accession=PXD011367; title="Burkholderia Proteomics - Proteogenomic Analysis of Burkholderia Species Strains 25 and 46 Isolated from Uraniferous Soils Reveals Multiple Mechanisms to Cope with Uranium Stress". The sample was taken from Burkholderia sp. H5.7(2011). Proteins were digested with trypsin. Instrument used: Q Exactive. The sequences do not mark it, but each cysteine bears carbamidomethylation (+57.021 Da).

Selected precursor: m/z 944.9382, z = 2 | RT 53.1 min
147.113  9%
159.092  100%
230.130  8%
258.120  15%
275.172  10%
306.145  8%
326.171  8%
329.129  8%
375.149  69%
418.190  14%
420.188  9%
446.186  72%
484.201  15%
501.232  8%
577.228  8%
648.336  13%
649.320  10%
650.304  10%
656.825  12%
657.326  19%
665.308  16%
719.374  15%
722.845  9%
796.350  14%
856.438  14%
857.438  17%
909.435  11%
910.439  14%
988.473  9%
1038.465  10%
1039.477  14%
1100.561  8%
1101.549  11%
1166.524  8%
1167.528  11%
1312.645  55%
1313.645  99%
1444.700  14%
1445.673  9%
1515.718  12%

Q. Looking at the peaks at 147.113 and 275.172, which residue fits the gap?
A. The gap amounts to 128.059; the matching residue is glutamine (Q) at residue mass 128.059.

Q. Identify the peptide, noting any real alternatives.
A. GMWAMPDLMHAMLEQK
Reliability: almost certain, 99%

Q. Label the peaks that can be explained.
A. 159.092 is Imm-W; 446.186 is b4; 375.149 is b3; 1312.645 is y11; 665.308 is internal PDLMHA; 719.374 is y6; 418.190 is a4; 856.438 is y7; 648.336 is y5; 656.825 is y11^2; 275.172 is y2; 147.113 is y1; 326.171 is internal PDL; 577.228 is b5; 1100.561 is y9

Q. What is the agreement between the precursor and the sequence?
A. The theoretical m/z is 944.9325, which gives an error of +6.1 ppm.

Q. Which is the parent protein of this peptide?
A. Malate synthase G (glcB, A0A8I1APY6, Burkholderia cepacia), residues 505 to 520; number of other genes with the same peptide: 1.

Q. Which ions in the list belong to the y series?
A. y1, y2, y5, y6, y7, y9 and y11.